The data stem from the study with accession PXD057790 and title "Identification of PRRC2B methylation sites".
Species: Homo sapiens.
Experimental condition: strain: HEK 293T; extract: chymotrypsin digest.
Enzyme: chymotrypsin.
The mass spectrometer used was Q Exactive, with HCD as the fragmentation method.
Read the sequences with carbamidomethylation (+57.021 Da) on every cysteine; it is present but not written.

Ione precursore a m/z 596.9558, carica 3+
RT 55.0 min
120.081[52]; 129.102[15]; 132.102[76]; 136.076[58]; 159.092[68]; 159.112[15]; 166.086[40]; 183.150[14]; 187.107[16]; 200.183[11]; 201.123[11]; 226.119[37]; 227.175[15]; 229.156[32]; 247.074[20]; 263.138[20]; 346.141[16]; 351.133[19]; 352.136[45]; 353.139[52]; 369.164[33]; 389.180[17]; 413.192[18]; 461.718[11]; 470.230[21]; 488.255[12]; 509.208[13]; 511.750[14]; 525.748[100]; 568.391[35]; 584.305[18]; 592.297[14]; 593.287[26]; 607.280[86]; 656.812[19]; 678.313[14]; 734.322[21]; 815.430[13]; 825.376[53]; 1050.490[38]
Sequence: AFHHANFPQYVMDVL (99%)
Molecular formula: C84H117N21O21S
Error: +0.1 ppm
Explained intensity: 55%
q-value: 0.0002
Protein match: Probable ATP-dependent RNA helicase DDX17 (DDX17, Q92841)
Protein positions: 172-186
Species: Homo sapiens
Residues whose order the peaks leave open: A1-N6, M12-V14
Annotation: 525.75 (b9++), 607.28 (b10++), 132.10 (y1), 136.08 (imm(Y)), 825.38 (b7), 120.08 (imm(F)), 1050.49 (b9), 226.12 (int. PQ), 734.32 (int. PQYVMD), 247.07 (int. MD), 263.14 (int. YV), 656.81 (b11++), 413.19 (b7++), 389.18 (int. PQY), 346.14 (int. VMD), 678.31 (b6), 509.21 (int. YVMD), 461.72 (b8++)